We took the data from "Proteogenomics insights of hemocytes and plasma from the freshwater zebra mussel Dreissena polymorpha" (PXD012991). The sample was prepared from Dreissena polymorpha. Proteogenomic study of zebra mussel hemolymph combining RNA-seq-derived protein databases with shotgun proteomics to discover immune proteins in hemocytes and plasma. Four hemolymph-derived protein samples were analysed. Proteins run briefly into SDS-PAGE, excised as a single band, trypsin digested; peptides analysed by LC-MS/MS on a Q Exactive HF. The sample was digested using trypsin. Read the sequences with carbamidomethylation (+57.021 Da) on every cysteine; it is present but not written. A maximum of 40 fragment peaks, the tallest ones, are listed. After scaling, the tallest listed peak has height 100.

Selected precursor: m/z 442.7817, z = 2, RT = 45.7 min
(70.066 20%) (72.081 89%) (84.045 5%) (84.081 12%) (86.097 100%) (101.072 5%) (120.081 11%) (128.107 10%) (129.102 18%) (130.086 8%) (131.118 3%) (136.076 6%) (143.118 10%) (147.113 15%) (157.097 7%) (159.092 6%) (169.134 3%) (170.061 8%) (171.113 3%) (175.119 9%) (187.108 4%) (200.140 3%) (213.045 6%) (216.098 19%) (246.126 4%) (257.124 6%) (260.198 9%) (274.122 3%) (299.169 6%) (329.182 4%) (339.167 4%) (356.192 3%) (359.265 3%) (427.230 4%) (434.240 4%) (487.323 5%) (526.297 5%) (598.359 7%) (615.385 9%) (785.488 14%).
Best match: VGIQQVLK
Certainty: almost certain
Molecular formula: C40H73N11O11
Monoisotopic mass: 883.5491 Da
Mass error: -0.3 ppm
Explained intensity: 73%
Bond coverage: 7 of 7
Protein match: Uncharacterized protein (DPMN_113837, A0A9D4QR66)
Location: 84-91
Precursor neutral mass: 883.549 Da
Fragment matches: immonium V 72.081 | immonium Q-NH3 84.045 | immonium K-NH3 84.081 | immonium L/I 86.097 | immonium Q 101.072 | a2 129.102 | y1-NH3 130.086 | internal-GI-CO 143.118 | y1 147.113 | b2 157.097 | internal-GI 171.113 | internal-QQ 257.124 | y2 260.198 | internal-GIQ 299.169 | internal-QQV 356.192 | y3 359.265 | internal-GIQQ 427.230 | y4 487.323 | b5 526.297 | y5-NH3 598.359 | y5 615.385 | y7 785.488